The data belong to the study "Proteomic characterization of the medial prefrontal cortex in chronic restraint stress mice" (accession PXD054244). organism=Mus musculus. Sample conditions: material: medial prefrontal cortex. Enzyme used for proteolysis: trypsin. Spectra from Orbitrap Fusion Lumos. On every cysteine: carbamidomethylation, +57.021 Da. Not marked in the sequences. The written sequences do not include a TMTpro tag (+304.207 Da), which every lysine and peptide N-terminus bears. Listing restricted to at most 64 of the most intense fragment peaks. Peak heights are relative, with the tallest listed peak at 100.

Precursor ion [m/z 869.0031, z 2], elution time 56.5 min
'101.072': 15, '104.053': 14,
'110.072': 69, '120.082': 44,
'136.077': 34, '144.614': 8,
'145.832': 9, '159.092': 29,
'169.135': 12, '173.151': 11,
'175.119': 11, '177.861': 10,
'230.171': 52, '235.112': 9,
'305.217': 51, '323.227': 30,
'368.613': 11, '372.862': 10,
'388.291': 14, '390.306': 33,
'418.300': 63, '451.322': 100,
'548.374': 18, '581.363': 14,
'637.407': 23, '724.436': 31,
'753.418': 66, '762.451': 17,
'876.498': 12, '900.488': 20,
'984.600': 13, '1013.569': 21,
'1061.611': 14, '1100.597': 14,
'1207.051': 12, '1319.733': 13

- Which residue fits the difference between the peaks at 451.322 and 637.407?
  Gap: 186.085 | Match: tryptophan (W) | Residue mass: 186.079

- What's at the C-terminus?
  K, lysine.

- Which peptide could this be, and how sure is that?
  1. LYGDFLSWK: confident

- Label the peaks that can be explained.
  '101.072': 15 unknown, '104.053': 14 unknown,
'110.072': 69 unknown, '120.082': 44 imm. F,
'136.077': 34 imm. Y, '144.614': 8 unknown,
'145.832': 9 unknown, '159.092': 29 imm. W,
'169.135': 12 unknown, '173.151': 11 unknown,
'175.119': 11 unknown, '177.861': 10 unknown,
'230.171': 52 unknown, '235.112': 9 unknown,
'305.217': 51 whole tag, '323.227': 30 unknown,
'368.613': 11 unknown, '372.862': 10 unknown,
'388.291': 14 unknown, '390.306': 33 a1,
'418.300': 63 b1, '451.322': 100 y1,
'548.374': 18 unknown, '581.363': 14 b2,
'637.407': 23 y2, '724.436': 31 y3,
'753.418': 66 b4, '762.451': 17 unknown,
'876.498': 12 unknown, '900.488': 20 b5,
'984.600': 13 y5, '1013.569': 21 b6,
'1061.611': 14 unknown, '1100.597': 14 b7,
'1207.051': 12 unknown, '1319.733': 13 unknown

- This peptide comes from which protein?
  Trafficking protein particle complex subunit 9 (Trappc9, Q3U0M1), residues 762 to 770.